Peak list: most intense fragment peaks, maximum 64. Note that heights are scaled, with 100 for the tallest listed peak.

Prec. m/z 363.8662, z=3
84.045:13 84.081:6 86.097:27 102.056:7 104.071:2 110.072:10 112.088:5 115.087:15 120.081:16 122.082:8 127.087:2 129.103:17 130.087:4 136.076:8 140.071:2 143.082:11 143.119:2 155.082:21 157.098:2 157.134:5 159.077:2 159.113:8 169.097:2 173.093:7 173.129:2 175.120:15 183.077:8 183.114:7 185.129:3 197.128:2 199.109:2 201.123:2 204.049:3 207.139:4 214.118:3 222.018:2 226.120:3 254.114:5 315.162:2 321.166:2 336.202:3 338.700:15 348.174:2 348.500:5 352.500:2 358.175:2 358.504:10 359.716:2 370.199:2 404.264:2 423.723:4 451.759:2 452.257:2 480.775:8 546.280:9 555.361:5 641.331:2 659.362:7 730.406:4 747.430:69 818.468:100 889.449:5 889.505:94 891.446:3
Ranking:
  EAAAALTRMR 99%
Formula: C44H80N16O14S
Error: +0.6 ppm
Matched intensity: 69%
Protein: Ankyrin repeat domain-containing protein 17 (ANKRD17, O75179)
Species: Homo sapiens
Order taken from the database: L6-M9
Ion assignments: 818.468: y7, 889.505: y8, 747.430: y6, 86.097: imm L/I, 338.700: y5 2+, 175.120: y1, 115.087: internal AA-CO, 84.045: imm E-H2O, 143.082: internal AA, 546.280: y4-NH3, 480.775: y9 2+, 183.077: b2-H2O, 173.093: a2, 102.056: a1, 659.362: y5-NH3, 157.134: internal AL-CO, 112.088: imm R-NH3, 254.114: b3-H2O, 730.406: y6-NH3, 214.118: internal AAA, 185.129: internal AL

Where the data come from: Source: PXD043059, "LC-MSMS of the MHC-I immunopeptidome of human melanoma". The sample is from Homo sapiens. Enzyme field: none; sample not digested. Note that the instrument was orbitrap.